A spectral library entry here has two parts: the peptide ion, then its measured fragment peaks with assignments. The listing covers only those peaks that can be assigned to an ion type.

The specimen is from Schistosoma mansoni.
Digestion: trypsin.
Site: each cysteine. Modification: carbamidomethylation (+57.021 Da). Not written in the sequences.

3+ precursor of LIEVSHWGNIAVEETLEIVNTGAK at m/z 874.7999
199.180 = 53 (a2)
201.123 = 62 (y2-NH3)
227.175 = 35 (b2)
275.171 = 18 (y3)
376.221 = 33 (y4)
473.232 = 25 (y5-NH3)
490.262 = 59 (y5)
589.332 = 66 (y6)
702.418 = 51 (y7)
831.453 = 98 (y8)
865.440 = 25 (b7)
944.539 = 24 (y9)
1036.517 = 100 (b9)
1045.573 = 32 (y10)
1121.609 = 35 (a10)
1149.599 = 56 (b10)
1220.651 = 55 (b11)
1303.654 = 22 (y12)
1319.703 = 27 (b12)
Probability correct: 99%